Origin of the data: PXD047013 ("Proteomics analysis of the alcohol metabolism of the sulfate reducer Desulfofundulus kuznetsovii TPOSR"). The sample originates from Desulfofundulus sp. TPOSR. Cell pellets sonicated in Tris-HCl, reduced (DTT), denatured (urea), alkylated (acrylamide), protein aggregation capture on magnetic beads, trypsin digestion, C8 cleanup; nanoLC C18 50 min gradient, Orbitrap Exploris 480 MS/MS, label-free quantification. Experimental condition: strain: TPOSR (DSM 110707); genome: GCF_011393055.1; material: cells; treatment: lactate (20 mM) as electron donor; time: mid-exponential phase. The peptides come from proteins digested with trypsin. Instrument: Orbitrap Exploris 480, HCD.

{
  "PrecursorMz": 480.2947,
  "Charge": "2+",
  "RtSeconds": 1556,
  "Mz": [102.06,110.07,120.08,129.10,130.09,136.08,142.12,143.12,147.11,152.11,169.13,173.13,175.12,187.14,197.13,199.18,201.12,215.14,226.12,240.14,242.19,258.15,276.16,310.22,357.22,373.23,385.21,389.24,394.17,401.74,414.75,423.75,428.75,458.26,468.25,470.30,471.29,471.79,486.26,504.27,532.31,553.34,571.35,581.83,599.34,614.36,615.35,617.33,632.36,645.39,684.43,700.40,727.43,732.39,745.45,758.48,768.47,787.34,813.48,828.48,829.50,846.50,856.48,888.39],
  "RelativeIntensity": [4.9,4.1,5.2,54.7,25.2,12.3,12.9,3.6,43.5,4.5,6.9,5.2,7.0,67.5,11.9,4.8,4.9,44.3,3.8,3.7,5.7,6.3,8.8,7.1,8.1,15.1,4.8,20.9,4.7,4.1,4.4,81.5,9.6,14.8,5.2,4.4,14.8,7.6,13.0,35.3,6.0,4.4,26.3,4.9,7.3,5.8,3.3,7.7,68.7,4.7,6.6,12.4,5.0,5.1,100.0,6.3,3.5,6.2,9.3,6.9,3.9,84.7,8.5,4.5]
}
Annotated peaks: 147.11 y1, 276.16 y2, 389.24 y3, 504.27 y4, 632.36 y5, 745.45 y6, 373.23 y6++, 846.50 y7, 423.75 y7++, 215.14 b2, 571.35 b5, 684.43 b6, 813.48 b7, 129.10 y1-H2O, 130.09 y1-NH3, 258.15 y2-H2O, 486.26 y4-H2O, 614.36 y5-H2O, 727.43 y6-H2O, 828.48 y7-H2O, 414.75 y7-H2O++, 197.13 b2-H2O, 310.22 b3-H2O, 553.34 b5-H2O, 187.14 a2, 471.29 precursor-H2O++, 242.19 internal-IK, 357.22 internal-IKD, 458.26 internal-TIKD, 470.30 internal-IKDI, 102.06 E immonium
Interpretation: ITIKDIEK (confident)
Mods: none | Precursor mass error: +5.2 ppm | Intensity explained: 80% | Cleavages seen: 7 of 7 | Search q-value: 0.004 | Observed mass: 958.575 Da